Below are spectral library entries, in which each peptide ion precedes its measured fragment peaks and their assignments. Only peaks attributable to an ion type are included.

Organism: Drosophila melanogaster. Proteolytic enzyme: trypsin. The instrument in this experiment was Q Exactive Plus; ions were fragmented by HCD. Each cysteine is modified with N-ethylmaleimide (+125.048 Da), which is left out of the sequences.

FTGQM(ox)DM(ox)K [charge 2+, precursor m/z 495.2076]
[74.061] 0.07 "immonium T"
[84.045] 0.09 "immonium Q-NH3"
[84.082] 0.16 "immonium K-NH3"
[101.072] 0.09 "immonium Q"
[120.081] 1.00 "immonium F"
[129.103] 0.26 "y1-H2O"
[130.087] 0.07 "y1-NH3"
[147.113] 0.16 "y1"
[221.129] 0.69 "a2"
[231.113] 0.07 "b2-H2O"
[249.124] 0.30 "b2"
[288.135] 0.04 "b3-H2O"
[294.148] 0.20 "y2"
[389.674] 0.07 "y7-CH4SO 2+"
[421.673] 0.13 "y7 2+"
[486.203] 0.06 "prec-H2O 2+"
[492.211] 0.04 "y4-CH4SO"
[556.210] 0.07 "y4"
[677.293] 0.34 "y6-CH4SO"
[684.272] 0.04 "y5"
[741.292] 0.48 "y6"
[778.341] 0.09 "y7-CH4SO"
[842.339] 0.13 "y7"
ID confidence: 0.99